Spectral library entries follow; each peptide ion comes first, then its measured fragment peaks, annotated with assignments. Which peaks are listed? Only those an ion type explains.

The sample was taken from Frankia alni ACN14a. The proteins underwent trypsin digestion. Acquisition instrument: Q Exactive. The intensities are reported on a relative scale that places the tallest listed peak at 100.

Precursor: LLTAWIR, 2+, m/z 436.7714
86.0971	100	L/I immonium
145.0972	3	int(TA-CO)
158.0925	1	y1-NH3
159.0917	8	W immonium
173.0927	3	int(TA)
175.1191	18	y1
187.1439	3	int(LT-CO)
197.1285	1	int(LT-H2O)
199.1807	51	a2
215.1390	3	int(LT)
227.1753	14	b2
271.1761	4	y2-NH3
288.2027	3	y2
359.1685	4	int(TAW)
371.2234	4	y6-H2O²⁺
457.2557	3	y3-NH3
474.2825	11	y3
545.3206	12	y4
646.3672	41	y5
759.4494	1	y6
Estimated probability: 99%